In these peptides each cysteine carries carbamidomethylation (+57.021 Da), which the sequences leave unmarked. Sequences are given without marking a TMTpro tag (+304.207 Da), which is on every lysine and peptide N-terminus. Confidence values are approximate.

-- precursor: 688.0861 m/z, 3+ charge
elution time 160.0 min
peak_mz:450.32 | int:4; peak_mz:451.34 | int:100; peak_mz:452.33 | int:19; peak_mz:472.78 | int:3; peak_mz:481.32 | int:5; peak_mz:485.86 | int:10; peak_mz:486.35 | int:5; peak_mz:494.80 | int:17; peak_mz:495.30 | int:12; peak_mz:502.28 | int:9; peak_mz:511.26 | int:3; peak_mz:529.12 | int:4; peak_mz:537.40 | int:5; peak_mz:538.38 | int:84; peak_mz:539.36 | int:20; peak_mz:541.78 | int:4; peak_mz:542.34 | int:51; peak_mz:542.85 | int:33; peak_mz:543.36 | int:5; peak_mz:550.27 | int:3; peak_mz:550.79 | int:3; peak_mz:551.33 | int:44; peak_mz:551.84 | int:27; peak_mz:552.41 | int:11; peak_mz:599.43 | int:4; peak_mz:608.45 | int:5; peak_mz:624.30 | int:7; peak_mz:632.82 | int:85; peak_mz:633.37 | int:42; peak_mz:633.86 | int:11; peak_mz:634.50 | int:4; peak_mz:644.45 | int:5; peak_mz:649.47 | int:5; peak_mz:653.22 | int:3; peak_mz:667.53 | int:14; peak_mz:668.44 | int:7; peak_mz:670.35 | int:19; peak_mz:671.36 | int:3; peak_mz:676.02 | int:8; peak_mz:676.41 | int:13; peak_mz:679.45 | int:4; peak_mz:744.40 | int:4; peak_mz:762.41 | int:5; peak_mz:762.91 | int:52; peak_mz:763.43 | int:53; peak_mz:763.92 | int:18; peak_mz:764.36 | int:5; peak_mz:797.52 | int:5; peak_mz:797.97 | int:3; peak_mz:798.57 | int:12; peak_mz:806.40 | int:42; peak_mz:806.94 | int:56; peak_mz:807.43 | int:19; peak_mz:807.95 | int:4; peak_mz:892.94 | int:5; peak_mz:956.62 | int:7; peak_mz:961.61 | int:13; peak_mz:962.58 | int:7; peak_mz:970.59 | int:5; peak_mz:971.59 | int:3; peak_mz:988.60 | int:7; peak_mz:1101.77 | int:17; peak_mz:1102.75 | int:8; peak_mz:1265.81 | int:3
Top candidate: IILENTIYLFSK (firm, 99%)
Calculated mass: 2061.2371 Da
Explained intensity: 59%
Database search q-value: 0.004
From protein: Methylcrotonoyl-CoA carboxylase subunit alpha, mitochondrial (MCCC1, Q96RQ3)
Residues: 612-623
Specificity: one end was not made by the enzyme
Assignments:
451.34  y1+
632.82  b8++
538.38  y2+
806.94  b11++
763.43  b10++
542.34  b7-H2O++
551.33  b7++
539.36  y2+ 13C
452.33  y1+ 13C
494.80  b6++
1101.77  b7+
667.53  y3-H2O+
961.61  y5+
798.57  y4+
485.86  b6-H2O++
1102.75  b7+ 13C
962.58  y5+ 13C
988.60  b6+
481.32  y5++
644.45  b3+
797.52  b11-H2O++
970.59  b6-H2O+

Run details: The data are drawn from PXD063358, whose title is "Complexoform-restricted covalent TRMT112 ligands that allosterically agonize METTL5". The specimen is from Homo sapiens. Sample details: strain: Ramos; material: cells; extract: streptavidin enrichment of probe-labelled proteins (protein-directed ABPP); method: TMT multiplex, MS3, Orbitrap; multiplexed conditions: DMSO or competitors FWG-1A, FWG-1B, FWG-2A, FWG-2B (50 µM, 3 h) followed by alkyne probes FWG-3A, FWG-3B, FWG-4A, FWG-4B (10 µM, 1 h); fraction: 01. Cleavage enzyme: trypsin. The peptide ions were fragmented by CID. Fragment m/z values are accurate only to about 0.5.